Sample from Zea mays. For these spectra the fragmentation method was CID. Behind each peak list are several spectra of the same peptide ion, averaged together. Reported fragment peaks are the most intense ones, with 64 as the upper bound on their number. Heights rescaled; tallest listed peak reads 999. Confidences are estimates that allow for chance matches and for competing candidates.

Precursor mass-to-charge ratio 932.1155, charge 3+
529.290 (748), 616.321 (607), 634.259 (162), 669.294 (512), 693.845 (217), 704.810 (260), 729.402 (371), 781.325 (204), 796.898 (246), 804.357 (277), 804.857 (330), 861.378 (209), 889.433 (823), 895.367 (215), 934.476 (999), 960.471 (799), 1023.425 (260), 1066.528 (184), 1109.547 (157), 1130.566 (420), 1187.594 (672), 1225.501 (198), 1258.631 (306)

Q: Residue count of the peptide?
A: Residue count: 27.

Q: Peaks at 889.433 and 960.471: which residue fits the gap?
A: That is a gap of 71.038, so it matches alanine (A) (residue mass 71.037).

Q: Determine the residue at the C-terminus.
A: It is lysine (K).

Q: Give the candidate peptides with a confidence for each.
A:
  IVC[+57.0215]TC[+57.0215]FNGASNIAQAGGLAC[+57.0215]LSPDGLK (prob. 99%)

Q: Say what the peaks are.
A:
ion	m/z
y5	529.290
y6	616.321
b5	634.259
y14(2+)	693.845
y7	729.402
b6	781.325
y25(3+)	861.378
y8	889.433
b7	895.367
y9	960.471
b9	1023.425
y11	1130.566
y12	1187.594
y13	1258.631